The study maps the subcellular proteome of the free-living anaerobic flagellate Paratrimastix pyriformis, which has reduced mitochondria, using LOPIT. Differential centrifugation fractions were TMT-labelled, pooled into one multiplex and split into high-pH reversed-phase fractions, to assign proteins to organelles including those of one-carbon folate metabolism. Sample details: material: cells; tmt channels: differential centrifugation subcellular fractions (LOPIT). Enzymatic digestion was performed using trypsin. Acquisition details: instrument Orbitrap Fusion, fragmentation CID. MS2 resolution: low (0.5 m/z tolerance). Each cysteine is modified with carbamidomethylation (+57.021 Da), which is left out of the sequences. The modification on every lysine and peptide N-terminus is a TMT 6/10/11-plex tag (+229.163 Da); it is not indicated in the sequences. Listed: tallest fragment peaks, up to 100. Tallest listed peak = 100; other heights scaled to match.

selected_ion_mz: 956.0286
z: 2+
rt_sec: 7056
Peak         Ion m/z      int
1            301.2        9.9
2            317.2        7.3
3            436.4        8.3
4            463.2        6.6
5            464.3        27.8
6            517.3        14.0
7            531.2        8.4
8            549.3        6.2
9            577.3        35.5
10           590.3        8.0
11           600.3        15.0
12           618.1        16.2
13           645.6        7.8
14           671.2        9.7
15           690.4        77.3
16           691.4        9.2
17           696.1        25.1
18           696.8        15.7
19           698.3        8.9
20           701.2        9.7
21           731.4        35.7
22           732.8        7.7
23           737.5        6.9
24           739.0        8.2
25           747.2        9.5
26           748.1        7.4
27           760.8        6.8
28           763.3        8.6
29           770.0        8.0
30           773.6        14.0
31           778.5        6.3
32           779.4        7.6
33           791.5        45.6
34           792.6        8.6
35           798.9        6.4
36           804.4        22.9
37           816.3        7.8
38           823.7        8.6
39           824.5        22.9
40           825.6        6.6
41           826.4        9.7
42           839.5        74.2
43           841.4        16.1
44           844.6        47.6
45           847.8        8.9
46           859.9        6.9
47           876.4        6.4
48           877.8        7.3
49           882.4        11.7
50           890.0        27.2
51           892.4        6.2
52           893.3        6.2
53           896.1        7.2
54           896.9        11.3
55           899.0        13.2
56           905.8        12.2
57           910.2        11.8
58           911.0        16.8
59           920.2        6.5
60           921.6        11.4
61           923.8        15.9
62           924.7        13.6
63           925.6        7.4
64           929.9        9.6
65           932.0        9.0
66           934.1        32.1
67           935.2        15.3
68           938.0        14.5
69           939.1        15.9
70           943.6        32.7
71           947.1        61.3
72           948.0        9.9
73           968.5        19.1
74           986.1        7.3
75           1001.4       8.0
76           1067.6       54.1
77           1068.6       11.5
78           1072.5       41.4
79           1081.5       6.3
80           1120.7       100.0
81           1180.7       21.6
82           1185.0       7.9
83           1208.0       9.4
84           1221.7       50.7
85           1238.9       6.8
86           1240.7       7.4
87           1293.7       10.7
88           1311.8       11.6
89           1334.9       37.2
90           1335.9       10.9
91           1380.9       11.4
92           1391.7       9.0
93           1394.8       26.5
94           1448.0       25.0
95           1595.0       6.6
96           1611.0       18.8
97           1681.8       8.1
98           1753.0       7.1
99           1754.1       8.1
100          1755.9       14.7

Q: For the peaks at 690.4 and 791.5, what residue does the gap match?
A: A difference of 101.1 is observed; it matches threonine (T), residue mass 101.0.

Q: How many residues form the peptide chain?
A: Peptide length = 14 residues.

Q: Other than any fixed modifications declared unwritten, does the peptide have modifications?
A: No modification to report.

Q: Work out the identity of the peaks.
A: y4 = 531.2; y6 +YE = 823.7; y9 +PVT = 1120.7; y10 +T = 1221.7; y11 +L = 1334.9; y12 +L = 1448.0; y13 +Y = 1611.0; b1 +A = 301.2; b2 +Y = 464.3; b3 +L = 577.3; b4 +L = 690.4; b5 +T = 791.5; b10 = 1380.9; b5-H2O = 773.6; a2 = 436.4; a3 = 549.3; parent-H2O++ = 947.1; b4 isotope = 691.4; b5 isotope = 792.6; y11 isotope = 1335.9

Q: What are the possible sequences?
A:
#1 AYLLTPVTYEEQVR	near certain, 99%